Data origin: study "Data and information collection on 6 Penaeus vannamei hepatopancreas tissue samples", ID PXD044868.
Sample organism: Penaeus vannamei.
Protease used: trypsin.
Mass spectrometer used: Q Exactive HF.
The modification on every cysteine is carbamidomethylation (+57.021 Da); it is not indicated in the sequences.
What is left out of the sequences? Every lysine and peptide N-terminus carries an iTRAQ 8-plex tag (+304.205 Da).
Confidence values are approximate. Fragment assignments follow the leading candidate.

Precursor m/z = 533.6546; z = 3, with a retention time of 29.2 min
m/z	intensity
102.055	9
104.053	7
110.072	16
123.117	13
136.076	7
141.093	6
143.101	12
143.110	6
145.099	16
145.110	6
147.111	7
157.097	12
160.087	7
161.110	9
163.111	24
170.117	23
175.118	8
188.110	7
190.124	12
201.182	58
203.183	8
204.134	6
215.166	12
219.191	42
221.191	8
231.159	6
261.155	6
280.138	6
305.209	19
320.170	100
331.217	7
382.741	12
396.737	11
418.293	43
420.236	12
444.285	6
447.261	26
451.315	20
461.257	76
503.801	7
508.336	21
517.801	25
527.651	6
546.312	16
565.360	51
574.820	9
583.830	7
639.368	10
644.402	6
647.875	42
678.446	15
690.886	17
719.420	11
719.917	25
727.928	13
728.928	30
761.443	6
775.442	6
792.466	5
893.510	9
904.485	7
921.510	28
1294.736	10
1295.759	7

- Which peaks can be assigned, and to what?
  {"y1+ +K": 451.32, "y2+ +G": 508.34, "y3+ +G": 565.36, "y4+ +L": 678.45, "b1++ +R": 231.16, "b3++ +VT": 331.22, "b4+ +M": 792.47, "b4++": 396.74, "b5+ +E": 921.51, "b5++": 461.26, "b6++ +L": 517.80, "b7++ +G": 546.31, "b8++ +G": 574.82, "b3-NH3+": 644.40, "b4-NH3+": 775.44, "b5-NH3+": 904.49, "a5+": 893.51, "parent-H2O+++": 527.65, "immonium E": 102.06, "immonium M": 104.05, "whole tag": 305.21}

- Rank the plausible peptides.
  RVTMELGGK (99%)

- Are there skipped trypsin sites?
  Yes, 1; the enzyme did not cut after R1.

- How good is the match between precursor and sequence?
  The error is -1.0 ppm relative to the theoretical m/z of 533.6551.